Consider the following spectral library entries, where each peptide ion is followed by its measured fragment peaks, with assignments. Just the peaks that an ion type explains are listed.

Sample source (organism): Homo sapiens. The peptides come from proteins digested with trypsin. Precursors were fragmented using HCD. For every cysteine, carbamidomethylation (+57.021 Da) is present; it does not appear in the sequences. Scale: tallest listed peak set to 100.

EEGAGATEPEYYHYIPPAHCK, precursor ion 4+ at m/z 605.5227
187.071: 4 (internal EG)
199.107: 5 (internal EP-CO)
227.102: 11 (internal EP)
231.097: 15 (a2)
241.081: 22 (b2-H2O)
259.093: 5 (b2)
298.102: 25 (b3-H2O)
301.128: 6 (internal YH)
307.143: 17 (y2)
316.112: 5 (b3)
355.175: 23 (y6^2)
369.140: 17 (b4-H2O)
390.164: 9 (internal PEY)
403.209: 6 (y7-NH3^2)
426.161: 18 (b5-H2O)
427.177: 15 (y3-NH3)
444.207: 10 (y3)
464.193: 7 (internal YYH)
497.198: 6 (b6-H2O)
515.237: 5 (y4)
558.929: 6 (y13^3)
559.265: 8 (y13^3 iso1)
561.779: 5 (y9^2)
577.274: 4 (internal YHYI)
598.250: 8 (b7-H2O)
612.292: 22 (y5)
690.287: 19 (internal PEYYH)
709.345: 100 (y6)
822.430: 10 (y7)
837.890: 47 (y13^2)
853.350: 22 (internal PEYYHY)
985.496: 10 (y8)
1122.556: 5 (y9)
Match confidence: 99%